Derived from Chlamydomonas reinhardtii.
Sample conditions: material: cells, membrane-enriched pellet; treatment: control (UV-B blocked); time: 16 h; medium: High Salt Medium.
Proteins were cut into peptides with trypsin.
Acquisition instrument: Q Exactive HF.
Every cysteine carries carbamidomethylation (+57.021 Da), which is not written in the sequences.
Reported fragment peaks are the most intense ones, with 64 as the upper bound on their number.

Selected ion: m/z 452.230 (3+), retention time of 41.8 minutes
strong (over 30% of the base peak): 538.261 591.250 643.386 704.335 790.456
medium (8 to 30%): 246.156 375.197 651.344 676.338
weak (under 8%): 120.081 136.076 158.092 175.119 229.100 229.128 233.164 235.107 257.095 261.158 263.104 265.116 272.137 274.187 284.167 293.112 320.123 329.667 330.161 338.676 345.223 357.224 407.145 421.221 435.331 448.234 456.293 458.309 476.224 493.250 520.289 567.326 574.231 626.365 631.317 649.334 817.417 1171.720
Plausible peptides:
1) DRGFDLIYEAR [confident, 99%]
Formula: C60H91N17O19; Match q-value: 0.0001; Species: Chlamydomonas reinhardtii; Precursor neutral mass: 1353.668 Da
Fragment ions:
m/z 120.081: imm F
m/z 136.076: imm Y
m/z 158.092: y1-NH3
m/z 175.119: y1
m/z 229.128: y2-NH3
m/z 235.107: internal-FD-CO
m/z 246.156: y2
m/z 263.104: internal-FD
m/z 265.116: internal-YE-CO
m/z 272.137: b2
m/z 293.112: internal-YE
m/z 320.123: internal-GFD
m/z 375.197: y3
m/z 476.224: b4
m/z 538.261: y4
m/z 591.250: b5
m/z 651.344: y5
m/z 676.338: a6
m/z 704.335: b6
m/z 817.417: b7